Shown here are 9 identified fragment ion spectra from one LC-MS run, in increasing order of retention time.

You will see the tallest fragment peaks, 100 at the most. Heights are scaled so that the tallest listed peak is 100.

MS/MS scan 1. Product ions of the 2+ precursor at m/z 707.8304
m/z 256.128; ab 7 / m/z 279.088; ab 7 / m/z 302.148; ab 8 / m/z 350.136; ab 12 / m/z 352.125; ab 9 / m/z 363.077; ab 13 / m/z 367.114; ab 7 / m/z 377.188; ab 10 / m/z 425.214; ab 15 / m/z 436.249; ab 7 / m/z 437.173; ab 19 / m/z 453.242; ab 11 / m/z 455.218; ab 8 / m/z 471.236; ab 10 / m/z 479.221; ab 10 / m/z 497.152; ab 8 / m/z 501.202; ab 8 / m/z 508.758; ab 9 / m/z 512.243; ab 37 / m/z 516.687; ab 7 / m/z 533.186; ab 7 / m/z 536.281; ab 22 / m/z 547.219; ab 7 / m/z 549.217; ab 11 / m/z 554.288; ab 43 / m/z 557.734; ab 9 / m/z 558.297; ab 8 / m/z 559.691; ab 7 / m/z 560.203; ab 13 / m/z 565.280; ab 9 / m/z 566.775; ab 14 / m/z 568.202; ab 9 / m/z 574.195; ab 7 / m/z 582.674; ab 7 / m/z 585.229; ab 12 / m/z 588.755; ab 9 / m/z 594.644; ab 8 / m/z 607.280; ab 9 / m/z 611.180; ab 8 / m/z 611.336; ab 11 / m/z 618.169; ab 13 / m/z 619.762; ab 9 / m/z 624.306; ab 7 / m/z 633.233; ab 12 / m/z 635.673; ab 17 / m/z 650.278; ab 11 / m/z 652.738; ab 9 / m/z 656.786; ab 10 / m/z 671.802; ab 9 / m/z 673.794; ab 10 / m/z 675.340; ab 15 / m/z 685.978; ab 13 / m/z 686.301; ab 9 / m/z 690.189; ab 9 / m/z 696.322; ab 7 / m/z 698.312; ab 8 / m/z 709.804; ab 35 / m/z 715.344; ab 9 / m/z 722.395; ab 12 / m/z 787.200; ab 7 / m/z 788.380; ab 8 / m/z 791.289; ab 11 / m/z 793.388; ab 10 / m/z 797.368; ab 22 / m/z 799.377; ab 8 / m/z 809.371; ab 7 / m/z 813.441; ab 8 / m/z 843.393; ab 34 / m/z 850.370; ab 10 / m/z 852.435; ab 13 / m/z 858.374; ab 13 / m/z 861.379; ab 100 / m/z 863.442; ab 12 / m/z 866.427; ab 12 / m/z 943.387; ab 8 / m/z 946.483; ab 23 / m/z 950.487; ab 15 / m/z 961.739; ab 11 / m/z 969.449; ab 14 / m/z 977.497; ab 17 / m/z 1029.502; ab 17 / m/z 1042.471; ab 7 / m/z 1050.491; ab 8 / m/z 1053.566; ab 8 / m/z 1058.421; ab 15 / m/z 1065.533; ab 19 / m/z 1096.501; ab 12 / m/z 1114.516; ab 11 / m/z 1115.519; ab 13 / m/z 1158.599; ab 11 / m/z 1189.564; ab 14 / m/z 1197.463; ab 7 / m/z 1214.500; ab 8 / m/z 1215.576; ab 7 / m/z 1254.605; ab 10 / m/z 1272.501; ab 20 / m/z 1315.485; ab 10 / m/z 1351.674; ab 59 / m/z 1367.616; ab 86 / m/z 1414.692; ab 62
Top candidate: QATPGVPAQQSPSM(ox) (confidence 98%)
Modifications: oxidation on M14 | Protein: Lysine-specific histone demethylase 1A (KDM1A, O60341)
Ions assigned: 861.38 (y8); 554.29 (b6); 536.28 (b6-H2O); 437.17 (y4); 1065.53 (b11); 1115.52 (y11 isotope); 350.14 (y3); 722.40 (b8); 1096.50 (y11-H2O); 1114.52 (y11); 455.22 (b5); 1215.58 (y12); 547.22 (y5-H2O)

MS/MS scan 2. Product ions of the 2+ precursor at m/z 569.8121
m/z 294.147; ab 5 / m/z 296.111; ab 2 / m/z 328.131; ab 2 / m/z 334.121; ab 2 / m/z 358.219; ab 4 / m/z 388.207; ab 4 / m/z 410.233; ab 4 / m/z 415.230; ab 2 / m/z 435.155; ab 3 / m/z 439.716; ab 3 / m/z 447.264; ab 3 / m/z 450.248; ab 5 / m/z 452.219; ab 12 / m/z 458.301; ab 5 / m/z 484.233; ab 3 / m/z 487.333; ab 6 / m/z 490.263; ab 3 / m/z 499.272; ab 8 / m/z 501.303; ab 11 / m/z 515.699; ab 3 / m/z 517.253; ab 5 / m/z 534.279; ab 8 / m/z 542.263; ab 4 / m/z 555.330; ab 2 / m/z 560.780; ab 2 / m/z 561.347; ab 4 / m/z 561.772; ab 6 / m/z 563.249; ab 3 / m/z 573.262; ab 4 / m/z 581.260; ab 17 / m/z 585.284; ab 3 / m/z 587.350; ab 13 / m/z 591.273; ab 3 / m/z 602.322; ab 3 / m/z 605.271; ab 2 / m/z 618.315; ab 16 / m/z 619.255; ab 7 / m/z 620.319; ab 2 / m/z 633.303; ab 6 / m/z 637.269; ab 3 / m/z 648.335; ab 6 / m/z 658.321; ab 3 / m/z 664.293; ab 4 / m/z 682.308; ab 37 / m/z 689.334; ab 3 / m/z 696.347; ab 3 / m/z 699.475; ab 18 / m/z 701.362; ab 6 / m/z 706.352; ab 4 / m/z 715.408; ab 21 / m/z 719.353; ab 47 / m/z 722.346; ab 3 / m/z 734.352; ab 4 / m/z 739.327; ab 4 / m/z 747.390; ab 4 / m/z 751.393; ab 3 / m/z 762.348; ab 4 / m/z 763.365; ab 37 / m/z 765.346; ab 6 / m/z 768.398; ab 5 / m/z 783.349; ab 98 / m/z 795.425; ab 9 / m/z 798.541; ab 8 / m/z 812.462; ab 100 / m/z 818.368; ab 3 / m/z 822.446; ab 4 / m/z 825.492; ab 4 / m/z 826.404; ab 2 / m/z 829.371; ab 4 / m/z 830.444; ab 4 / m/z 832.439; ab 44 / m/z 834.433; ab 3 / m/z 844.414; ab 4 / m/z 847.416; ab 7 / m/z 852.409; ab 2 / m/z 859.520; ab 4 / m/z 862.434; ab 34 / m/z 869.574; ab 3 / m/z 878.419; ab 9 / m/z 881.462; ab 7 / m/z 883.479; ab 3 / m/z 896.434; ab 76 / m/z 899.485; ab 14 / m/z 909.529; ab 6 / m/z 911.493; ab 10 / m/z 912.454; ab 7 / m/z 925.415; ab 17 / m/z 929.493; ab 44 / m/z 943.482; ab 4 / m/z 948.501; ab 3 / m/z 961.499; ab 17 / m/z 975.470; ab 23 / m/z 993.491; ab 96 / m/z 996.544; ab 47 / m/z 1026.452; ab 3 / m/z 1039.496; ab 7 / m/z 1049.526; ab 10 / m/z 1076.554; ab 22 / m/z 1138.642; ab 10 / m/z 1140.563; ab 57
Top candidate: AAPSPQEALVR (confidence 99%)
Modifications: none | Protein: Charged multivesicular body protein 4c (CHMP4C, Q96CF2)
Ions assigned: 812.46 (y7); 996.54 (y9); 715.41 (y6); 899.49 (y8); 587.35 (y5); 795.43 (y7-NH3); 847.42 (b9-H2O); 450.25 (y8^2); 458.30 (y4); 664.29 (b7-NH3); 734.35 (b8-H2O); 490.26 (y9-NH3^2)

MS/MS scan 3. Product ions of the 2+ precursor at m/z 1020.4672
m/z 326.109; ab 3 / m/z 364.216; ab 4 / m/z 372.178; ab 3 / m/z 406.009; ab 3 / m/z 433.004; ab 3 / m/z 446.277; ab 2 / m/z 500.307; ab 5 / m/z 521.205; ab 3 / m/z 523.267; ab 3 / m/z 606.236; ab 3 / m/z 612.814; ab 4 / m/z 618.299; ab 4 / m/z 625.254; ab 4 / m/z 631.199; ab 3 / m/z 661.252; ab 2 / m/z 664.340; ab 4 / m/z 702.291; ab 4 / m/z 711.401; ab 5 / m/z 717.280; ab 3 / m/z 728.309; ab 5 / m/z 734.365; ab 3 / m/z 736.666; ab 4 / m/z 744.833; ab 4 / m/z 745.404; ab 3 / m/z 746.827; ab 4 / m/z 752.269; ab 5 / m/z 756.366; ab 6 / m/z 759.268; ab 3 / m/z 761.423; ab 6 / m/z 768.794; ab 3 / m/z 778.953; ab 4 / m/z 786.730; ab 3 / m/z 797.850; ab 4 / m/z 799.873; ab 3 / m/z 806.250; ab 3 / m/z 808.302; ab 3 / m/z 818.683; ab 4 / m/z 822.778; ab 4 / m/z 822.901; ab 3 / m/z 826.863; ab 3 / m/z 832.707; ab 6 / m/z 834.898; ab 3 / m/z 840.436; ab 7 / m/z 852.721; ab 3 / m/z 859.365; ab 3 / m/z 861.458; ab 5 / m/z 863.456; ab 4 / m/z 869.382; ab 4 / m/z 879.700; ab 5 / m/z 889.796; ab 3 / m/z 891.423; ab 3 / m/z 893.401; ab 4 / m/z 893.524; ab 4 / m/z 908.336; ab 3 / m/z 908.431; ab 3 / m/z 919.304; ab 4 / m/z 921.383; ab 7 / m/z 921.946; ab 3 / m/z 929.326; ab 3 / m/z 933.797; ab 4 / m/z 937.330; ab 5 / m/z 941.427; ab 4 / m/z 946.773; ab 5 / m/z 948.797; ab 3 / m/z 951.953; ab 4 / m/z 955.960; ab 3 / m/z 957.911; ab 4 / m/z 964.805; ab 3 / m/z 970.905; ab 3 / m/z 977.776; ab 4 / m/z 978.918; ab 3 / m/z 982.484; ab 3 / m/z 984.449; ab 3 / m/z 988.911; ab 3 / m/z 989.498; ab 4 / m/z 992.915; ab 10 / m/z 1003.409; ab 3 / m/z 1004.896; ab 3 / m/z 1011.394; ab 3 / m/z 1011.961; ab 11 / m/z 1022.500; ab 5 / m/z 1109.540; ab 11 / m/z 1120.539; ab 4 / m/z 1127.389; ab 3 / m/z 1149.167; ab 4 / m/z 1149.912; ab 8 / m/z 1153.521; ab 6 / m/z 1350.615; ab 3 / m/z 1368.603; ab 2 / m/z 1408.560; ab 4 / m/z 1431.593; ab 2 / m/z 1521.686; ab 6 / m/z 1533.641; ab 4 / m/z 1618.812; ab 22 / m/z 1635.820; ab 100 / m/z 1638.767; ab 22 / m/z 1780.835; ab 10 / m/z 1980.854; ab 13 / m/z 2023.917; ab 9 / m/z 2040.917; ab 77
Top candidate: EELM(ox)SSDLEETAGSTSIPK (confidence 90%)
Modifications: oxidation on M4 | Protein: Nucleolar protein 56 (NOP56, O00567)
Ions assigned: 1011.96 (p-NH3^2); 921.38 (b8); 861.46 (y9); 1408.56 (b13); 834.90 (y16^2); 606.24 (b5); 955.96 (y18^2); 891.42 (y17^2); 372.18 (b3); 808.30 (b7)

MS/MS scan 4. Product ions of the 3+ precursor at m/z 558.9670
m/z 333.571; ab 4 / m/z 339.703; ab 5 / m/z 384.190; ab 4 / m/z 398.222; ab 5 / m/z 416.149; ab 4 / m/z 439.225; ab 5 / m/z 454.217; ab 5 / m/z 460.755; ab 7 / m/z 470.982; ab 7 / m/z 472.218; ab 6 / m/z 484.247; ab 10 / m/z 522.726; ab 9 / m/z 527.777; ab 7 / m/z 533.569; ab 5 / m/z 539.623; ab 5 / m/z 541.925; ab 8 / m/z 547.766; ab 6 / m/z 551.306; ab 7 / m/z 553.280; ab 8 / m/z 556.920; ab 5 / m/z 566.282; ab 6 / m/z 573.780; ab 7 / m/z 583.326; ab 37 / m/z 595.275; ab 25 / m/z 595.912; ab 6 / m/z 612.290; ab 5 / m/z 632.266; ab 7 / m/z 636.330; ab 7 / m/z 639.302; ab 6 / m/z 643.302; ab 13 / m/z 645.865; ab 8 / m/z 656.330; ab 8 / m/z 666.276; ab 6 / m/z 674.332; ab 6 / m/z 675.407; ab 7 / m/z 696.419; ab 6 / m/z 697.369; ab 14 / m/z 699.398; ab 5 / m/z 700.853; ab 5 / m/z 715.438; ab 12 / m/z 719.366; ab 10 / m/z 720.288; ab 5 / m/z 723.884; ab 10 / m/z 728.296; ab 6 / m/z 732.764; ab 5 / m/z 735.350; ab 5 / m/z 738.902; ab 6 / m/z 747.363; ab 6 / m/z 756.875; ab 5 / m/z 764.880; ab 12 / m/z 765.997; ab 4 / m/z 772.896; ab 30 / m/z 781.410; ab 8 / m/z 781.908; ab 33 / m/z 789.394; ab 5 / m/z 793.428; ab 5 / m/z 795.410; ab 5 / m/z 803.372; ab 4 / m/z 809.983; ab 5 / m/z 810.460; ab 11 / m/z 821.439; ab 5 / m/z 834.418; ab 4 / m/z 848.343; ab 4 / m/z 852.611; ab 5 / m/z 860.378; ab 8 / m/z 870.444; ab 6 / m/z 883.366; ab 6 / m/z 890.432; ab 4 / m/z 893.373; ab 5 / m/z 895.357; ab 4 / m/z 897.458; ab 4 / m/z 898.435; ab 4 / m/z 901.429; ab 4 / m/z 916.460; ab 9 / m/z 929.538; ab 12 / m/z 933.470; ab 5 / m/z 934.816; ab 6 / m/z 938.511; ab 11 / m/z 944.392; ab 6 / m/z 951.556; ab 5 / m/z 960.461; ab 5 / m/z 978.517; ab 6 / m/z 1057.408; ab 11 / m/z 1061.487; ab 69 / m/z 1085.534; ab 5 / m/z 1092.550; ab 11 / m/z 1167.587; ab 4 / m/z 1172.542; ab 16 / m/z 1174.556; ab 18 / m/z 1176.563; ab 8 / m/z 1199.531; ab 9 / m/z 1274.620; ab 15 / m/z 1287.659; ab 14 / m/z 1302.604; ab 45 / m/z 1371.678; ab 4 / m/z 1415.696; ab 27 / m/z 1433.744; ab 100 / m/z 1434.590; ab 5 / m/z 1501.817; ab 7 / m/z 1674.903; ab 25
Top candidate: LQYFRDHINDIIK (confidence 90%)
Modifications: none | Protein: Ras GTPase-activating-like protein IQGAP1 (IQGAP1, P46940)
Ions assigned: 1433.74 (y11); 1302.60 (b10); 772.90 (y12-NH3^2); 1415.70 (b11); 1274.62 (a10); 643.30 (b10-NH3^2); 715.44 (y6); 764.88 (b12^2); 781.41 (y12^2); 553.28 (p-NH3^3); 472.22 (b7-NH3^2); 960.46 (b7)

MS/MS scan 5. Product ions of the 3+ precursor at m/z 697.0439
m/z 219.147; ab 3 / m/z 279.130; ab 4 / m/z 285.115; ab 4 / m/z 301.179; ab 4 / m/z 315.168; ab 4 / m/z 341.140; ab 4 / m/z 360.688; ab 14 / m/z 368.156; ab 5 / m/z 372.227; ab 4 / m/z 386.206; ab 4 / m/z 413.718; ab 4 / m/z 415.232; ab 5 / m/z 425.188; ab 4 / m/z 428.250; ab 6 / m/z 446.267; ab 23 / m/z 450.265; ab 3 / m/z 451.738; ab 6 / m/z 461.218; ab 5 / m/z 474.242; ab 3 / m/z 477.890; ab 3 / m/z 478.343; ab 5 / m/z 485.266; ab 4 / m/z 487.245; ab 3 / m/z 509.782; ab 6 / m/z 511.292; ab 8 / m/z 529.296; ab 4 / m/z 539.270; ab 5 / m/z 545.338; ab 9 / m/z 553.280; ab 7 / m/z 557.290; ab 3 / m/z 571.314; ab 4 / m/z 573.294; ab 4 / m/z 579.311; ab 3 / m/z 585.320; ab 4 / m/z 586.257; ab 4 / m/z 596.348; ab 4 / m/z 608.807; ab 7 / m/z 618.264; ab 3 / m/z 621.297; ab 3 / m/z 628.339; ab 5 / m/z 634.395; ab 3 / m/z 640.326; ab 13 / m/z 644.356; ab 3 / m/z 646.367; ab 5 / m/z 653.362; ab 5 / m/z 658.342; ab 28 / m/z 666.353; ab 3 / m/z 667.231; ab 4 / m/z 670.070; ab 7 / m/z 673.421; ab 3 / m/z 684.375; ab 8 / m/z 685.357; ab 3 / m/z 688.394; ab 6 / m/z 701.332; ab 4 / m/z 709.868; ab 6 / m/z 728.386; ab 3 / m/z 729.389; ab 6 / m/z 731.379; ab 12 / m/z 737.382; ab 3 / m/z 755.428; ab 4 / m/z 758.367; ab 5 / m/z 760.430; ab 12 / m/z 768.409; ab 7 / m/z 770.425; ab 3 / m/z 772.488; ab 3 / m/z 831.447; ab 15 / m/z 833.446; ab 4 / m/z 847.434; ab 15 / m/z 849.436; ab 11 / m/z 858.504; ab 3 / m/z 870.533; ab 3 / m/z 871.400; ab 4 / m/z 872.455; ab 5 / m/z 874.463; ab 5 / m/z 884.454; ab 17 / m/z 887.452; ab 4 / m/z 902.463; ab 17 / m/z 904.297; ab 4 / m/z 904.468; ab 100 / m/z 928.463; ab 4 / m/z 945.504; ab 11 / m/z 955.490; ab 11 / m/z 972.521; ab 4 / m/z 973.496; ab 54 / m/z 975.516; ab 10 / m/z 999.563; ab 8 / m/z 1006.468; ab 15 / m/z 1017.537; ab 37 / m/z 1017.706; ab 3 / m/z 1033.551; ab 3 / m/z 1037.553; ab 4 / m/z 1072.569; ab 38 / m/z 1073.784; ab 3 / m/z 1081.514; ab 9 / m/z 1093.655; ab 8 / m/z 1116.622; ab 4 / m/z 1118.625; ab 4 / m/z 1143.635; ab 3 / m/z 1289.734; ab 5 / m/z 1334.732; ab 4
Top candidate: ELKESAPFAVIGSNTVVEAK (confidence 99%)
Modifications: none | Protein: Septin-5 (SEPTIN5, Q99719)
Ions assigned: 904.47 (y9); 973.50 (b9); 1072.57 (b10); 658.34 (b6); 446.27 (y4); 884.45 (b8-H2O); 902.46 (b8); 640.33 (b6-H2O); 760.43 (y7); 945.50 (a9); 955.49 (b9-H2O); 545.34 (y5); 999.56 (y10-H2O); 451.74 (b8^2); 428.25 (y4-H2O); 646.37 (y6); 874.46 (a8); 415.23 (y8-H2O^2); 585.32 (y12-H2O^2); 315.17 (internal NTV); 887.45 (y9-NH3); 1334.73 (y13); 1116.62 (y11); 487.25 (b9^2); 737.38 (b7-H2O)

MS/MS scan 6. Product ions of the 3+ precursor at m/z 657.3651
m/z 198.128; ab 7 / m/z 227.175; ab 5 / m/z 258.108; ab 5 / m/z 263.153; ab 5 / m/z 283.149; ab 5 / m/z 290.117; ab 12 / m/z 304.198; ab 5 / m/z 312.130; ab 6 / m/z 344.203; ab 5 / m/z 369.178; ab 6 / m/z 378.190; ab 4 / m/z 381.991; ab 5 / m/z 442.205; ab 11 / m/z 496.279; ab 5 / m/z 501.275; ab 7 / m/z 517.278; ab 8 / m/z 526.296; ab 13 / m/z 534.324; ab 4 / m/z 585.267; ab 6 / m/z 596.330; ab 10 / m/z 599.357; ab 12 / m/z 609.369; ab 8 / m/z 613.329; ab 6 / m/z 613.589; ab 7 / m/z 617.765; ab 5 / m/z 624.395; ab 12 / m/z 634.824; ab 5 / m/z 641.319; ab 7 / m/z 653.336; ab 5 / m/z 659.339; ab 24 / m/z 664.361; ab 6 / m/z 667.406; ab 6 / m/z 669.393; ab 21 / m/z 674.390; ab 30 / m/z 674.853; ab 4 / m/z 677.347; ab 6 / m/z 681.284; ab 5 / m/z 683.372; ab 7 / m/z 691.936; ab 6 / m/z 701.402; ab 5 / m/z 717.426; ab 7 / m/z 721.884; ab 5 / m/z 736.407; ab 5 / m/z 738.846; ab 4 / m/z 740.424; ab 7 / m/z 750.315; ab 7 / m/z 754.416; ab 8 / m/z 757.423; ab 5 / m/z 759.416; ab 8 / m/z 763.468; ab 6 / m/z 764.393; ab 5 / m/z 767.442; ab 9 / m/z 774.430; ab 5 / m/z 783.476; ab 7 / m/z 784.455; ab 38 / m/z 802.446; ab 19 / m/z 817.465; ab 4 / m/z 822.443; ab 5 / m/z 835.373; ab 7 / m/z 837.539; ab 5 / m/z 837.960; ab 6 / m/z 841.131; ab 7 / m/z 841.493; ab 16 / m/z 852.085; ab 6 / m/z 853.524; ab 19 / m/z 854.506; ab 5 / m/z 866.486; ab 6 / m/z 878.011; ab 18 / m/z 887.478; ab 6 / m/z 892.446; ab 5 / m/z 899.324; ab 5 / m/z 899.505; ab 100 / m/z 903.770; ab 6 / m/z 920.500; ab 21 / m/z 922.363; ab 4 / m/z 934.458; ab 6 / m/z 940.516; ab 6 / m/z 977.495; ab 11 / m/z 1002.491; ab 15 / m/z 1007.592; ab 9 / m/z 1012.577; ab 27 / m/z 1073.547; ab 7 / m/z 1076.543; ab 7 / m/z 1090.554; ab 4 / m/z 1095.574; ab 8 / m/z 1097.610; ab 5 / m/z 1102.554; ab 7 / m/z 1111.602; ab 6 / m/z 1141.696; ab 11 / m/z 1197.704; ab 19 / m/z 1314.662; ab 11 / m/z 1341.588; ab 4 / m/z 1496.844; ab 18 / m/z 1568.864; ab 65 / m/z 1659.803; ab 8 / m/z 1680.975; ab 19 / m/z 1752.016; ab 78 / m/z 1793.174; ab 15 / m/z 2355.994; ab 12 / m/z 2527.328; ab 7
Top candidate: AM(ox)AIADALGKIPQTVLWR (confidence 99%)
Modifications: oxidation on M2
Ions assigned: 899.51 (y7); 1752.02 (y16); 784.46 (y14^2); 674.39 (y5); 1012.58 (y8); 802.45 (y6); 1680.98 (y15); 1197.70 (y10); 290.12 (b3); 599.36 (y10^2); 1007.59 (b11-CH4SO); 740.42 (y13-NH3^2); 258.11 (internal ADA)

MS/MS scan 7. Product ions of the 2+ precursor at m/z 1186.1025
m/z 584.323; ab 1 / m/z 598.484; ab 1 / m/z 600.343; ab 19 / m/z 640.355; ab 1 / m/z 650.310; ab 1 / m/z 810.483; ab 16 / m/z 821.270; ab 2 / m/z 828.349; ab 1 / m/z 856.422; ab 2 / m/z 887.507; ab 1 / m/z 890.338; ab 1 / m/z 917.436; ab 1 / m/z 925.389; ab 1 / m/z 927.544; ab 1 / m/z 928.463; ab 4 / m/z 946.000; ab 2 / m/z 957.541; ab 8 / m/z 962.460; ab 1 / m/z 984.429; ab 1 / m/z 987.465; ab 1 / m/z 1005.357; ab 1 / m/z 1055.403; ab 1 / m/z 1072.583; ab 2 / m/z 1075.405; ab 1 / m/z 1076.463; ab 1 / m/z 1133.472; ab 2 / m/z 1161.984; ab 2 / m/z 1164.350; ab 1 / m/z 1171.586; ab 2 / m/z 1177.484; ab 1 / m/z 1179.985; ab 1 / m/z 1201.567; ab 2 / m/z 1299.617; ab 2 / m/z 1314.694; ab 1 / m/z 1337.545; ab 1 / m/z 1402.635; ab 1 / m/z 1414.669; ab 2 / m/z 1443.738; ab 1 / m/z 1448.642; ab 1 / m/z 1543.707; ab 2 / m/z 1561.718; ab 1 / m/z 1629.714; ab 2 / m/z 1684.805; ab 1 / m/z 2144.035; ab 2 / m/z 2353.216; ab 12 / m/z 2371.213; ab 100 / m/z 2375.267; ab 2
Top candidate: LLDIESQEELEDFPLPTVQR (confidence 90%)
Modifications: none | Protein: Epidermal growth factor receptor kinase substrate 8-like protein 2 (EPS8L2, Q9H6S3)
Ions assigned: 600.34 (y5); 810.48 (y7); 957.54 (y8); 928.46 (b8); 1414.67 (b12); 1543.71 (b13-H2O); 1072.58 (y9); 1299.62 (b11); 1443.74 (y12); 584.32 (b5); 1561.72 (b13); 1314.69 (y11)

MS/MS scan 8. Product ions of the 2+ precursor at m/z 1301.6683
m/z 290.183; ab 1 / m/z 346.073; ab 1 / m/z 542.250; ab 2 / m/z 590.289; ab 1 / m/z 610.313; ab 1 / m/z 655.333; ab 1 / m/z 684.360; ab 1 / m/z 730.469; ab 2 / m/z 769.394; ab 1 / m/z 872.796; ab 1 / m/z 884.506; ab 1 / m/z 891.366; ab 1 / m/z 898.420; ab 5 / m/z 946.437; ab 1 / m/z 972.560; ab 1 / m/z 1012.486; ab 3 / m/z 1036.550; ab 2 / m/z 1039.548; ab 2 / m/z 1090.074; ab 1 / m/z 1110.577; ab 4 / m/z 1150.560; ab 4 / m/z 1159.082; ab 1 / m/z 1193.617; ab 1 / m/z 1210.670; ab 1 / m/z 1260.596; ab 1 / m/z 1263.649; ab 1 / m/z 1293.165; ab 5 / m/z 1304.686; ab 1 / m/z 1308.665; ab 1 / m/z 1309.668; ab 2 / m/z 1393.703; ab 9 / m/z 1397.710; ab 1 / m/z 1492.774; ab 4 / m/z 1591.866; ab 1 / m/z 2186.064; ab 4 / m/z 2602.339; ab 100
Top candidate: AEVQNLGGELVVSGVDSAM(ox)SLIQAAK (confidence 90%)
Modifications: oxidation on M19 | Protein: Catenin alpha-1 (CTNNA1, P35221)
Ions assigned: 2602.34 (p); 1393.70 (y14); 1293.17 (p-NH3^2); 898.42 (b9); 1492.77 (y15); 2186.06 (b22); 1150.56 (y11); 1110.58 (b11); 542.25 (b5); 655.33 (b6); 1591.87 (y16); 769.39 (b8)

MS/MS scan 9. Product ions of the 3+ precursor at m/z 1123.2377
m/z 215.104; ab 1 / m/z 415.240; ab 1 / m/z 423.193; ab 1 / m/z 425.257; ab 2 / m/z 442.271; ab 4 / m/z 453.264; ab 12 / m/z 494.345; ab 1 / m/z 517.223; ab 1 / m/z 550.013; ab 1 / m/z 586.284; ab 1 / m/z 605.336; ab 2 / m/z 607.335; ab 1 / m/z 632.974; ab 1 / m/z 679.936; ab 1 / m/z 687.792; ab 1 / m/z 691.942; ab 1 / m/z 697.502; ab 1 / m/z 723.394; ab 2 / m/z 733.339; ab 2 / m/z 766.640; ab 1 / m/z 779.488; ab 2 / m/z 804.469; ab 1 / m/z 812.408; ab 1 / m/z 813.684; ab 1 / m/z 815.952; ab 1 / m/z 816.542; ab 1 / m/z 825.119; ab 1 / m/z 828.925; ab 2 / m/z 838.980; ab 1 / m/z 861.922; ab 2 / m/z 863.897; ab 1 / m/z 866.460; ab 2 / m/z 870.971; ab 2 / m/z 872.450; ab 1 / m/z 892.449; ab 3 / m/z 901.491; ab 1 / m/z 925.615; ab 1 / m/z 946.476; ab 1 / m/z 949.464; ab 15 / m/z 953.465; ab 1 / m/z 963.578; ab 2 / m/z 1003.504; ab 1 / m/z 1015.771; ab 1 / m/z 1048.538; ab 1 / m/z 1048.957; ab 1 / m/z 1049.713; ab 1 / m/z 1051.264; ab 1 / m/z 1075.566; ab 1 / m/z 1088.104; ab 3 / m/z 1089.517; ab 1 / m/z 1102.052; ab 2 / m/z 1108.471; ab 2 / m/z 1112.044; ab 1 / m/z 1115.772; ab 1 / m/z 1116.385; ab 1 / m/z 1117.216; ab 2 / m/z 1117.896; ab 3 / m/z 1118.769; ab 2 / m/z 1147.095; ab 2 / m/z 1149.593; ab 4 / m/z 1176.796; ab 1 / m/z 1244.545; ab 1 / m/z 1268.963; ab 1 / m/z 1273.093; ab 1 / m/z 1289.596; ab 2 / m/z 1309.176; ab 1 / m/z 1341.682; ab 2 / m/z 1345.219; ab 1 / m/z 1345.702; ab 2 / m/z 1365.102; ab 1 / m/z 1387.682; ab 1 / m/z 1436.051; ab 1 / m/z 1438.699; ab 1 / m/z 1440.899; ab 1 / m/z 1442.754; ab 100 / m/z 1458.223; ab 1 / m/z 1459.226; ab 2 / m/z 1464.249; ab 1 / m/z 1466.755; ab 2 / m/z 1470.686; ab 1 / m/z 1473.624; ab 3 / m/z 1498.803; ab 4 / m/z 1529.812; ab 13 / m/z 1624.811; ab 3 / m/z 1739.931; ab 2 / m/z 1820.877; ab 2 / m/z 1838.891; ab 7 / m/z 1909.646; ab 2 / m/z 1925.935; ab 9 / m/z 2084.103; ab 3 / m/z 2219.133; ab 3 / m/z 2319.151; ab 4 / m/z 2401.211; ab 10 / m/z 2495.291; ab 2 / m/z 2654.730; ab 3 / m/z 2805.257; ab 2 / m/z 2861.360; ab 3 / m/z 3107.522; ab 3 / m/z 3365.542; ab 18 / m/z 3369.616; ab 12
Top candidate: EIPLPGPSSLDSFGNLDVSPPVTVGGTEYPLGR (confidence 90%)
Modifications: none | Protein: Protein-arginine deiminase type-1 (PADI1, Q9ULC6)
Ions assigned: 1442.75 (y14); 949.46 (y9); 1529.81 (y15); 453.26 (b4); 2401.21 (b24-H2O); 1925.94 (b19); 1838.89 (b18); 1149.59 (y11); 442.27 (y4); 892.45 (y8); 3107.52 (y31-H2O); 1624.81 (b16); 2219.13 (b22); 425.26 (y4-NH3); 1345.70 (y13); 1820.88 (b18-H2O); 1117.22 (p-H2O^3); 605.34 (y5); 1458.22 (y29^2); 1048.54 (y10); 607.34 (b6); 872.45 (y17^2)

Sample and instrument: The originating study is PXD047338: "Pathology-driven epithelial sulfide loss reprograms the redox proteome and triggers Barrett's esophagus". Source organism: Homo sapiens. Recorded for this sample: material: esophageal biopsy. Peptides were produced with trypsin as the protease. Acquisition instrument: timsTOF Pro 2.